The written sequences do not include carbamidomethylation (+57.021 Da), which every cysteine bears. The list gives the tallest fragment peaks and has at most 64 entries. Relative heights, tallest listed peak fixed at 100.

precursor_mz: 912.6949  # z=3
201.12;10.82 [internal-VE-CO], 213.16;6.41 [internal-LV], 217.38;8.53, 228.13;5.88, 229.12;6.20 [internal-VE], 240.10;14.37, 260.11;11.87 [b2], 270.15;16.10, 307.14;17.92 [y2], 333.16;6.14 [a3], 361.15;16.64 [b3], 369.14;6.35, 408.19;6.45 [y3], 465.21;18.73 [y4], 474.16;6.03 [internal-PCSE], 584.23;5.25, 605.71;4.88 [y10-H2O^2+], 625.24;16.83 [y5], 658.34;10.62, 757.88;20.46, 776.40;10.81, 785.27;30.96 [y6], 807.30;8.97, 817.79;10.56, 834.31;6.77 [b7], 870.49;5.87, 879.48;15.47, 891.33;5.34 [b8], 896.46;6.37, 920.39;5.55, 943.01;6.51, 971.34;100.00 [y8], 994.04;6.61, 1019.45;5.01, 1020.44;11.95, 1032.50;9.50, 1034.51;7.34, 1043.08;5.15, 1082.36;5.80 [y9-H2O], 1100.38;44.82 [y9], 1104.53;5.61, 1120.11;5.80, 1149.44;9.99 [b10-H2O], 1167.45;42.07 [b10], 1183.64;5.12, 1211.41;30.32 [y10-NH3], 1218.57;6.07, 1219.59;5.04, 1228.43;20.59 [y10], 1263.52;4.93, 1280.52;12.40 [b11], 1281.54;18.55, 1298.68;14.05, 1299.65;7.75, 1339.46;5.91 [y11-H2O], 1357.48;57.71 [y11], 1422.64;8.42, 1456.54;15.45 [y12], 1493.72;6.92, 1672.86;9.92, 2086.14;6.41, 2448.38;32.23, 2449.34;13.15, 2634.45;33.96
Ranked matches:
1) VCTPCSEGFELVEQEGECCGTCK | confident
Formula: C108H170N30O43S5 | Cleavages seen: 15 of 22 | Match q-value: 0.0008 | Protein: Uncharacterized protein muc5.2 (muc5.2, A0AB32TF33) | Location: 5871-5893 | Measured neutral mass: 2735.063 Da

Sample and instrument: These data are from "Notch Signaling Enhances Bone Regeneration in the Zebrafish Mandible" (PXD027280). The sample derives from Danio rerio. Proteolysis was carried out with trypsin. These spectra were measured on Q Exactive HF. Fragment m/z values are singly charged equivalents where a charge could be assigned, and as recorded otherwise.